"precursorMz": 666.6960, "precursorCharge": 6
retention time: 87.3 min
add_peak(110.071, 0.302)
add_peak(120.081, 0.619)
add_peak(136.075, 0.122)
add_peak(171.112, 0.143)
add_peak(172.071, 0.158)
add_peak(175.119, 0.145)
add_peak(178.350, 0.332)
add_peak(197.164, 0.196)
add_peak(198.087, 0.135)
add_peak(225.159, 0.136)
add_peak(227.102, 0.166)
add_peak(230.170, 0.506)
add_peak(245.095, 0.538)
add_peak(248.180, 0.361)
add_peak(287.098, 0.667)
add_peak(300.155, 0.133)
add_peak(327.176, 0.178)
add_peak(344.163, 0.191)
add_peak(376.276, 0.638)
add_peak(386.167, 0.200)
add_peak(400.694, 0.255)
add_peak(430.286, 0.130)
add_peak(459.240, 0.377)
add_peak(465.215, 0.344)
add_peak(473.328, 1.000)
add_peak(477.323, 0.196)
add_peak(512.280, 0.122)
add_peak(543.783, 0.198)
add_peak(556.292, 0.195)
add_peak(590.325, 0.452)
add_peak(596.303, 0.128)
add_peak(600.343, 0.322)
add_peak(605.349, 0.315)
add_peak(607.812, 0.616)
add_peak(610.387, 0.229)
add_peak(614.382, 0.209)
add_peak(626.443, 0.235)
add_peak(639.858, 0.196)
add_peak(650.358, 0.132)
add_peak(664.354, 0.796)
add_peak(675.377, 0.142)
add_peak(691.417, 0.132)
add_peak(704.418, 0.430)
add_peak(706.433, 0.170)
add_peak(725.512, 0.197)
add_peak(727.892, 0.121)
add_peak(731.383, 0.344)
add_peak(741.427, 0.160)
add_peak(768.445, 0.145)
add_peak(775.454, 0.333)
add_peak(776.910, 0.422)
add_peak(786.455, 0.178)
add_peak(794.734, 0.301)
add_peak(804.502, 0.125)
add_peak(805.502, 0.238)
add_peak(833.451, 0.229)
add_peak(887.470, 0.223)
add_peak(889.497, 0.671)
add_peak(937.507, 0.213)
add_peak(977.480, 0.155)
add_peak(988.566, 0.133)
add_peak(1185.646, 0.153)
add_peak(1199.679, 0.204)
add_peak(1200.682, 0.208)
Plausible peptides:
- [+229.1629]-MPYLSHQQLPAGILPM[+15.9949]VPEVAQAVGVSQGHHTK[+229.1629] (90%)
Modified residues: a TMT 6/10/11-plex tag on the N-terminus, oxidation on M16 and a TMT 6/10/11-plex tag on K33 | Formula: C173[13C]8H290N46[15N]2O49S2 | Share of listed intensity explained: 32% | Bonds covered: 13 of 32 | Precursor neutral mass: 3994.132 Da | Stretches of unproven order: M1-Q7, P10-G12, L14-V17, P18-Q22, G25-V26, S27-H30
Identified fragments: 376.276 is y1 | 477.323 is y2 | 614.382 is y3 | 512.280 is y7++ | 590.325 is y9++ | 639.858 is y10++ | 675.377 is y11++ | 937.507 is y16++ | 543.783 is b7++ | 607.812 is b8++ | 664.354 is b9++ | 776.910 is b12++ | 833.451 is b13++ | 300.155 is internal EVA | 344.163 is internal PM[+15.9949]V | 596.303 is internal PEVAQA | 110.071 is immonium H | 136.075 is immonium Y | 230.170 is intact tag

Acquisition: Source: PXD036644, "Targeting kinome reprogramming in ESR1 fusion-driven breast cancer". Organisms in this study: Homo sapiens and Mus musculus. Conditions of this sample: material: patient-derived xenograft tumor; clinical group: ER-positive breast cancer; fraction: 04. Protein digestion was performed with trypsin. Instrument and fragmentation method: LTQ Orbitrap, HCD.